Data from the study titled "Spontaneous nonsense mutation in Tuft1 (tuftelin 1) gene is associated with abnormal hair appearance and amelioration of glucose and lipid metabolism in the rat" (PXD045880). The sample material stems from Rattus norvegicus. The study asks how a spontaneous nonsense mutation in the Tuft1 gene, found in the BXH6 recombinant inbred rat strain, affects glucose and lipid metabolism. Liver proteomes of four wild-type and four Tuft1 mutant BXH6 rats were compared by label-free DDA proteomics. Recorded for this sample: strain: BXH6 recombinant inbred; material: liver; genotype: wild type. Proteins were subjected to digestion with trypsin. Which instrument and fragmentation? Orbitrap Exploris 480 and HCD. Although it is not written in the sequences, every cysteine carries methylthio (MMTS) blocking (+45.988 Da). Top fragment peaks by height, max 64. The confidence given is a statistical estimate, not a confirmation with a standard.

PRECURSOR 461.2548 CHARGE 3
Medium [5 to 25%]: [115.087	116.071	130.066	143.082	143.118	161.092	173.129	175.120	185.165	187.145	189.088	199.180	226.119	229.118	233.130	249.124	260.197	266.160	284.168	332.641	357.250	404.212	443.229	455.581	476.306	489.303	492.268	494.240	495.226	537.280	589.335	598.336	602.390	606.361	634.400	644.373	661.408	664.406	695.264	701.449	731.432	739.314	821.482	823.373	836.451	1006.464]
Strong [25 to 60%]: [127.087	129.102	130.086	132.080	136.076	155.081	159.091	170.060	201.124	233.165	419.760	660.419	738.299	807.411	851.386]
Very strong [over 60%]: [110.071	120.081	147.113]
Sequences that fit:
1. WEDIHVITGALK | 0.99
Mods: none
Calculated mass: 1380.7402 Da
Mass error: +1.7 ppm
Share of listed intensity explained: 32%
Bonds covered: 8 of 11
From protein: Rho GTPase-activating protein 12 (Arhgap12, A0A8I6AN18)
Position in protein: 717-728
Annotated peaks:
m/z 110.071: H immonium
m/z 129.102: y(1)-H2O
m/z 130.086: y(1)-NH3
m/z 147.113: y(1)
m/z 159.091: W immonium
m/z 260.197: y(2)
m/z 419.760: y(8)²⁺
m/z 455.581: precursor-NH3³⁺
m/z 476.306: y(9)²⁺
m/z 489.303: y(5)
m/z 589.335: y(11)-H2O²⁺
m/z 598.336: y(11)²⁺
m/z 602.390: y(6)
m/z 701.449: y(7)
m/z 821.482: y(8)-NH3